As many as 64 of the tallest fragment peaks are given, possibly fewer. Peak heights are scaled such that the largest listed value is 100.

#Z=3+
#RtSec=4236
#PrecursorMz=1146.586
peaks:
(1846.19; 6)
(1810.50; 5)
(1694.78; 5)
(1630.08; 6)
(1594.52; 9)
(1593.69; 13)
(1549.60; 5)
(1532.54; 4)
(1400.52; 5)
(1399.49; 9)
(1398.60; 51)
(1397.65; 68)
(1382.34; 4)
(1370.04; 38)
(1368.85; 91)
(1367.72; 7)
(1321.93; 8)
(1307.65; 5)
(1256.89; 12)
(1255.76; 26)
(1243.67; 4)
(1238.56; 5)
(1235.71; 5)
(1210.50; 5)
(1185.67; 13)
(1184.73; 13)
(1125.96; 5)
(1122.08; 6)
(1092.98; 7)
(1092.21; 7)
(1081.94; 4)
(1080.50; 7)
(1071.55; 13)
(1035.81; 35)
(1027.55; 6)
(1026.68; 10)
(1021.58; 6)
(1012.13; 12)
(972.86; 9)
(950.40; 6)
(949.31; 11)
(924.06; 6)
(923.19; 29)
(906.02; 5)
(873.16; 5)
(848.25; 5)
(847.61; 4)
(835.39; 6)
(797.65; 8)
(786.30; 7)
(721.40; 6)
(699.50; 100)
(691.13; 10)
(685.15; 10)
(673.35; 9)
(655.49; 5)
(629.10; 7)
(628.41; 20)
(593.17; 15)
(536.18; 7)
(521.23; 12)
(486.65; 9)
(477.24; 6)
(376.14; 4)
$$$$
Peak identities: [(521.23, "y4"), (721.40, "y6 +TV"), (835.39, "y7 +N"), (949.31, "y8 +N"), (1080.50, "y9 +M"), (1243.67, "y10 +Y"), (1397.65, "y12 +PG"), (699.50, "y12 2+"), (1593.69, "y14 +PV"), (797.65, "y14 2+"), (1694.78, "y15 +T"), (1035.81, "y18 2+ +PYD"), (1092.21, "y19 2+ +L"), (1071.55, "b7"), (1184.73, "b8 +L"), (1255.76, "b9 +A"), (628.41, "b9 2+"), (1368.85, "b10 +L"), (685.15, "b10 2+"), (923.19, "b14 2+"), (1026.68, "y18-H2O 2+"), (1012.13, "b16-H2O 2+"), (950.40, "y8 M+1"), (1185.67, "b8 M+1"), (1256.89, "b9 M+1"), (1370.04, "b10 M+1"), (1398.60, "y12 M+1"), (1594.52, "y14 M+1")]
Assignment: [TMT6plex]-WIDTQVVLALPYDTPVPGYMNNTVNTMR
ID confidence: almost certain
Modifications: a TMT 6/10/11-plex tag on the N-terminus; Monoisotopic mass: 3436.7362 Da; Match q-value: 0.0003; Protein match: Glycogen phosphorylase, liver form (PYGL, P06737); Location: 216-243; Residues whose order the peaks leave open: W1-V7, P11-D13, P15-V16, P17-G18, T23-V24, N25-R28

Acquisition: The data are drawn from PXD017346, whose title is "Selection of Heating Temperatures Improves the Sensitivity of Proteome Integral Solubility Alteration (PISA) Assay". Sampled organism(s): Homo sapiens. The sample: material: cell line lysate. For digestion, trypsin was used. Fragmentation: CID; instrument: Orbitrap Fusion. Fragment m/z values are accurate only to about 0.5.